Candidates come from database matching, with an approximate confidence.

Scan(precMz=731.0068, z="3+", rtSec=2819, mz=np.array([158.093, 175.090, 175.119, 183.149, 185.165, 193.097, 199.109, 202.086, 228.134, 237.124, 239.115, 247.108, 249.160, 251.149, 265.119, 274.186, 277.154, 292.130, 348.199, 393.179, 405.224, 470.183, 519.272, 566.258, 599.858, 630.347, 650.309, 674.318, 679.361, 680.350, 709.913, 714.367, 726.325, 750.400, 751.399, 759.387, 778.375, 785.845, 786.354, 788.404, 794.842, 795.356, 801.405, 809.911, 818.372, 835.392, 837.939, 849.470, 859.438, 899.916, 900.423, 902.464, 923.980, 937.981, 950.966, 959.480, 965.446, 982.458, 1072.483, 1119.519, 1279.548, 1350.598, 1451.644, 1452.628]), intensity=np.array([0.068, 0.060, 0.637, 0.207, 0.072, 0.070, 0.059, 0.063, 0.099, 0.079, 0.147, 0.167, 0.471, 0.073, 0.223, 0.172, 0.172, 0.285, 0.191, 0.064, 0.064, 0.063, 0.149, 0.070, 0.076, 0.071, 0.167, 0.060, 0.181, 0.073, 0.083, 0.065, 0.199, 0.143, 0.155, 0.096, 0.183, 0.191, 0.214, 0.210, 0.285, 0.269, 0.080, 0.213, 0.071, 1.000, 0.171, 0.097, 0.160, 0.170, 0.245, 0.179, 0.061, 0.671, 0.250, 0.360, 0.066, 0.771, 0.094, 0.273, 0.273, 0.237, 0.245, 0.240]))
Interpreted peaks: {"y1 +R": 175.119, "y2 +V": 274.186, "y3 +M": 405.224, "y4 +N": 519.272, "y5 +M": 650.309, "y6 +Q": 778.375, "y7 +G": 835.392, "y8 +F": 982.458, "y9 +H": 1119.519, "y10 +C(+57.02)": 1279.548, "y11 +A": 1350.598, "y12 +T": 1451.644, "y12++": 726.325, "y13++ +H": 794.842, "y15++ +PL": 899.916, "b3 +AGY": 292.130, "b4 +T": 393.179, "b10": 1072.483, "y1-NH3": 158.093, "y7-NH3": 818.372, "y8-NH3": 965.446, "y13-H2O++": 785.845, "int TP": 199.109, "int YT-CO": 237.124, "int HT": 239.115, "int YT-H2O": 247.108, "int LH": 251.149, "int YT": 265.119, "int HTAC(+57.02)": 470.183, "y15++ 13C": 900.423}
Best hit: AGYTPLHTAC(+57.02)HFGQMNMVR [0.99]
Mods: carbamidomethylation on C10; Chemical formula: C94H143N29O26S3; Calculated monoisotopic mass: 2189.9921 Da; Mass error: +2.9 ppm; Explained intensity: 54%; Cleavages seen: 15 of 18; Species: Dreissena polymorpha; Neutral mass: 2189.999 Da

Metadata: The biological source of the sample is Dreissena polymorpha. For digestion, trypsin was used. The mass spectrometer was Q Exactive HF.